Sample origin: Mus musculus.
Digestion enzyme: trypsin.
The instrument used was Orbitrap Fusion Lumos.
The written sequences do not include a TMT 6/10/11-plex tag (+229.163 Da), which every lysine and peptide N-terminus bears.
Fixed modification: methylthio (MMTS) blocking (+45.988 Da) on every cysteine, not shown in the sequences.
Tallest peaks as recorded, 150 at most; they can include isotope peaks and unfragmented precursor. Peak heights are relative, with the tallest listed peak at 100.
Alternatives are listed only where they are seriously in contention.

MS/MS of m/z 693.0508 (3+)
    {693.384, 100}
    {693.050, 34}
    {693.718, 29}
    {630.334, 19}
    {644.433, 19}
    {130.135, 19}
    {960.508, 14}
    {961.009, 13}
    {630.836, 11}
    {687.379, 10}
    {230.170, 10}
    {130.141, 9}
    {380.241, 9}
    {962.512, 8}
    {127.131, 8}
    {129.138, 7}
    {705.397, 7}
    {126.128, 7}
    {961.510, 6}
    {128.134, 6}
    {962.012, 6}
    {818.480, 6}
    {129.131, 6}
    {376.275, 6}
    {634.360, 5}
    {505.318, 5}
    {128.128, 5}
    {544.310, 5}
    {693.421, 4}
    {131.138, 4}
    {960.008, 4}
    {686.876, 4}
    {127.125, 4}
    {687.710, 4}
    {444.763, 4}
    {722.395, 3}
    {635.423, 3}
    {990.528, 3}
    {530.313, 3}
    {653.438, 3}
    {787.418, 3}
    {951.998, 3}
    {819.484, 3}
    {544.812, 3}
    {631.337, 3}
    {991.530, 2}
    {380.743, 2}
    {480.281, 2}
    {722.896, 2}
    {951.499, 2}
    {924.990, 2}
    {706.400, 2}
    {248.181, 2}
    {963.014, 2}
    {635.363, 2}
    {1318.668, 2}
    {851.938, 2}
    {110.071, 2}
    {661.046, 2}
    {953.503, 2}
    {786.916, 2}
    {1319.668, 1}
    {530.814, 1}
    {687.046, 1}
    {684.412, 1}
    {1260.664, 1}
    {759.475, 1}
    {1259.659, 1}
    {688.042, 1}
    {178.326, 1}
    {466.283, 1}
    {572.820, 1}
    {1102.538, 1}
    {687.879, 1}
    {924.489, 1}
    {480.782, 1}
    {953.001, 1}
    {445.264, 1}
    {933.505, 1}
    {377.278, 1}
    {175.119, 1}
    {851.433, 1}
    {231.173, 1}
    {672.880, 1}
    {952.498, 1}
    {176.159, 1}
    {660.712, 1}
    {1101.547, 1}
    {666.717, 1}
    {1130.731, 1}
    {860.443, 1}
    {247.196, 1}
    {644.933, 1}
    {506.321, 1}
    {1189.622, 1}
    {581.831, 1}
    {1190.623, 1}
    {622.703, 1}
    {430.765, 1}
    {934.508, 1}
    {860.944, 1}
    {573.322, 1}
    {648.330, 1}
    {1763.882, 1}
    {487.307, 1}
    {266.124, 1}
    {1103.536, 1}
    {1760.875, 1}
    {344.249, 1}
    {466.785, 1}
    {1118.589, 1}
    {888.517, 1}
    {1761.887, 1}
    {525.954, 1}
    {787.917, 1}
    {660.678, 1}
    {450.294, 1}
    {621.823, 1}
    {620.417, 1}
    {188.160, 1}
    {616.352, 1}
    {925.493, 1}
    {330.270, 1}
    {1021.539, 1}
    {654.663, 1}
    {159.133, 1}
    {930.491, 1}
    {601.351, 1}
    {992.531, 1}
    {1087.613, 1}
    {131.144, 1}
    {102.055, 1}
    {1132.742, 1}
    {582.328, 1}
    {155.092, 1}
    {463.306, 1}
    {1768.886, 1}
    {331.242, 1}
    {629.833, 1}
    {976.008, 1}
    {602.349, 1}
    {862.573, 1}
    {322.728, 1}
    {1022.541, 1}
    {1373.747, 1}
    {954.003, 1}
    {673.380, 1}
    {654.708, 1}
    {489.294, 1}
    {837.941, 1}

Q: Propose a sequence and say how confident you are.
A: GKDEAQGDLAEEK
Probability correct: 99%

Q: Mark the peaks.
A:
102.055 → E immonium
126.128 → reporter
127.125 → reporter
127.131 → reporter
128.128 → reporter
128.134 → reporter
129.131 → reporter
129.138 → reporter
130.135 → reporter
130.141 → reporter
131.138 → reporter
131.144 → reporter
230.170 → whole tag
231.173 → whole tag iso1
322.728 → b2^2+
376.275 → y1
377.278 → y1 iso1
380.241 → b3^2+
380.743 → b3^2+ iso1
444.763 → b4^2+
445.264 → b4^2+ iso1
480.281 → b5^2+
480.782 → b5^2+ iso1
487.307 → y2-H2O
505.318 → y2
506.321 → y2 iso1
544.310 → b6^2+
544.812 → b6^2+ iso1
572.820 → b7^2+
573.322 → b7^2+ iso1
616.352 → y3-H2O
621.823 → b8-NH3^2+
630.334 → b8^2+
630.836 → b8^2+ iso1
631.337 → b8^2+ iso2
634.360 → y3
635.363 → y3 iso1
686.876 → b9^2+
687.046 → p-H2O^3+
687.379 → p-NH3^3+
687.710 → p-NH3^3+ iso1
688.042 → p-NH3^3+ iso2
693.050 → p^3+
705.397 → y4
706.400 → y4 iso1
722.395 → b10^2+
722.896 → b10^2+ iso1
759.475 → b3
786.916 → b11^2+
818.480 → y5
819.484 → y5 iso1
851.433 → b12^2+
851.938 → b12^2+ iso1
888.517 → b4
933.505 → y6
934.508 → y6 iso1
990.528 → y7
991.530 → y7 iso1
992.531 → y7 iso2
1087.613 → b6
1118.589 → y8
1189.622 → y9
1190.623 → y9 iso1
1259.659 → b8
1260.664 → b8 iso1
1318.668 → y10
1319.668 → y10 iso1

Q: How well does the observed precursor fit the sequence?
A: Calc. m/z 693.0509, error -0.1 ppm.

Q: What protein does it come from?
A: Smoothelin-like protein 1 (Smtnl1, Q99LM3), residues 87 to 99.

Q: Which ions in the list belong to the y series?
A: y1, y2, y3, y4, y5, y6, y7, y8, y9 and y10.